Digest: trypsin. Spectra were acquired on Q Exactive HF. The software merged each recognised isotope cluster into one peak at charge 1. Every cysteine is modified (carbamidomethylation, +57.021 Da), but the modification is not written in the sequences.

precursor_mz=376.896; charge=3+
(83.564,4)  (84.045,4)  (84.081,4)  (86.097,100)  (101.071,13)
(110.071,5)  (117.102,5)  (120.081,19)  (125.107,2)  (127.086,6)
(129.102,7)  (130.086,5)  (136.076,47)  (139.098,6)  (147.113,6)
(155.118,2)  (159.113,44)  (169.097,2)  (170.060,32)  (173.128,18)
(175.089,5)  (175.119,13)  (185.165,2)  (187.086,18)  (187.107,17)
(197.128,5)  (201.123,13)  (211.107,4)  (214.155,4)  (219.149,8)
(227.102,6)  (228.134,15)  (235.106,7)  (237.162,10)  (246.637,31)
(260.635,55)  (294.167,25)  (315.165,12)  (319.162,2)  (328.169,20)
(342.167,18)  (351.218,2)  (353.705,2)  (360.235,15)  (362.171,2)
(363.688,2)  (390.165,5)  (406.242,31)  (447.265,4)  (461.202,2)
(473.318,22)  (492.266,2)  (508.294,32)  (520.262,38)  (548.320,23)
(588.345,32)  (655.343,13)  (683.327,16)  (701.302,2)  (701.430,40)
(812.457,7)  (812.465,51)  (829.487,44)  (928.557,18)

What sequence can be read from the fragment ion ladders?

The precursor ion (m/z 376.896, charge 3+) has a neutral mass of 1127.666 Da.

y series, C-terminal residue first, counted from water plus a proton (19.018):
y1 175.119: +156.101 = R
y3 360.235: +185.116 = tentatively G + K, order unknown
y4 473.318: +113.083 = L/I
y5 588.345: +115.027 = D
y6 701.430: +113.085 = L/I
y7 829.487: +128.057 = Q
y8 928.557: +99.070 = V
From the last y ion to the whole peptide (MH+): 200.12 = tentatively L/I + S, or T + V, order unknown

So far the sequence reads [gap 200.12]VQLDL[gap 185.116]R, with masses in place of the unread parts. Leu and Ile weigh the same, so both are written L.

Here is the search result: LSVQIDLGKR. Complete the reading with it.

200.12 Da is LS, whose residues add up to 200.116.
185.116 Da is GK, whose residues add up to 185.116.
Peptide mass: 1127.666 Da (calculated).

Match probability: 99%
Interpreted peaks:
175.119: y(1)
360.235: y(3)
473.318: y(4)
237.162: y(4)++
588.345: y(5)
701.430: y(6)
351.218: y(6)++
829.487: y(7)
928.557: y(8)
508.294: y(9)++
201.123: b(2)
812.465: y(7)-NH3
406.242: y(7)-H2O++
173.128: a(2)
159.113: internal SV-CO
169.097: internal SV-H2O
187.107: internal SV
228.134: internal VQ
315.165: internal SVQ
84.045: imm. Q-NH3
84.081: imm. K-NH3
86.097: imm. L/I
101.071: imm. Q